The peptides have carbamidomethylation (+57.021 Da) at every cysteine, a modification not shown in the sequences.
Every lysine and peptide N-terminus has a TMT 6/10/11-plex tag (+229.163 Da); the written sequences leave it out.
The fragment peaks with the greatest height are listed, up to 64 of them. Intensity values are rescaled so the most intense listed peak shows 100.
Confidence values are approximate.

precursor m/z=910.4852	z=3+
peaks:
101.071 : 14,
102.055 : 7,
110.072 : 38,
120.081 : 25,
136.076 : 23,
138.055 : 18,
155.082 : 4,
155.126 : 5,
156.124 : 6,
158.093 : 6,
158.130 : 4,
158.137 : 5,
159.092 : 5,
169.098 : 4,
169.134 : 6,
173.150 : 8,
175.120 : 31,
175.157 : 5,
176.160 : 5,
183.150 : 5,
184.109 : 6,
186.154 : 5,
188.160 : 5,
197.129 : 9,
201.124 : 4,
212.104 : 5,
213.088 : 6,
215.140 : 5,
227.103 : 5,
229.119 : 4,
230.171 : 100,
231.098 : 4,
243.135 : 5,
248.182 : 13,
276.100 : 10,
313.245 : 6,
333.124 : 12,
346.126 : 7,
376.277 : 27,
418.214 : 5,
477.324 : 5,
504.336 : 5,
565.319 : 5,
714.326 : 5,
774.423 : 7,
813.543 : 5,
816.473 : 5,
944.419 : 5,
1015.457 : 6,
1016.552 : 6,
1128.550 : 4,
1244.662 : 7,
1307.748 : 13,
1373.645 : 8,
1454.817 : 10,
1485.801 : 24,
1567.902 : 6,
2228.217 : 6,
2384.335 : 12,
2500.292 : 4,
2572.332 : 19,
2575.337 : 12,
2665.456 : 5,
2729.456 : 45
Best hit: FDKVVMEFLHECM[+15.9949]VNK, probability 90%
Chemical formula: C114[13C]12H200N25[15N]3O32S3; Calculated mass: 2728.4359 Da; Precursor mass error: -0.8 ppm; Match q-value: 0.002; Protein's organism: Homo sapiens; Neutral mass: 2728.434 Da
Peak identities:
mz,ion
230.171,whole tag
2729.456,prec
110.072,immonium H
376.277,y1
120.081,immonium F
1307.748,b7
1454.817,b8
102.055,immonium E
1567.902,b9

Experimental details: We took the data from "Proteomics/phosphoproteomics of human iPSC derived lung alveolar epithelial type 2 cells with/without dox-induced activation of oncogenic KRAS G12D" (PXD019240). The sample material stems from Homo sapiens. Experimental condition: strain: iPSC line with NKX2-1 GFP and SFTPC tdTomato reporters; material: iPSC-derived alveolar epithelial type 2 cells; genotype: doxycycline-inducible KRAS G12D in AAVS1; extract: whole proteome; tmt mix: doxycycline vs vehicle. Digestion was done with trypsin. The instrument used was Q Exactive HF-X. Multiply charged fragments may be listed at their singly charged m/z, since the data were charge-deconvoluted.